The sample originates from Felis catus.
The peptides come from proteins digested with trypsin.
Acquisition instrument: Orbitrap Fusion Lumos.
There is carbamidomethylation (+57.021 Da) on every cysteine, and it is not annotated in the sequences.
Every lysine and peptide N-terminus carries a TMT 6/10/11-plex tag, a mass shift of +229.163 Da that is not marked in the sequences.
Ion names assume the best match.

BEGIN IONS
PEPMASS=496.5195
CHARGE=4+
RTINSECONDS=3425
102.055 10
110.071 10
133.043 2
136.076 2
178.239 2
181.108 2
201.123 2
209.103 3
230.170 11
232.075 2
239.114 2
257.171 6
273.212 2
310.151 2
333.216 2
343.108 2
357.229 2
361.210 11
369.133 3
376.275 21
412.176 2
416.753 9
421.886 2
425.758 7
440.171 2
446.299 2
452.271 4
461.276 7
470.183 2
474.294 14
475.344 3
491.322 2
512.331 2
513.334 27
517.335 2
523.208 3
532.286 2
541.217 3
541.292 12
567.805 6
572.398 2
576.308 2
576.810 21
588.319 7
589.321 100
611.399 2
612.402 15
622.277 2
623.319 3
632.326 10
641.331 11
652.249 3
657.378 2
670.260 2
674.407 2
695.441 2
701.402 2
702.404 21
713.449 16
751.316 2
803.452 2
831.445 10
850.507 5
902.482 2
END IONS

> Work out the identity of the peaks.
ion	m/z
y1	376.275
y2	513.334
y2^2	257.171
y3	612.402
y4	713.449
y4^2	357.229
y5	850.507
y5^2	425.758
y6^2	461.276
y7^2	541.292
y8^2	576.810
y9^2	641.331
b1	361.210
b2	474.294
b3	589.321
b4	702.404
b5	831.445
b6	902.482
y4-H2O	695.441
y5-H2O^2	416.753
y6-H2O^2	452.271
y7-H2O^2	532.286
y8-H2O^2	567.805
y9-H2O^2	632.326
a1	333.216
a2	446.299
a4	674.407
a5	803.452
int(AH-CO)	181.108
int(TV)	201.123
int(AH)	209.103
int(AC)	232.075
int(HT)	239.114
int(AHT)	310.151
int(CAH)	369.133
int(ACAH)	440.171
int(CAHT)	470.183
E immonium	102.055
H immonium	110.071
C(cam) immonium	133.043
tag ion	230.170

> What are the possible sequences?
1) MIDIEACAHTVHK: 99%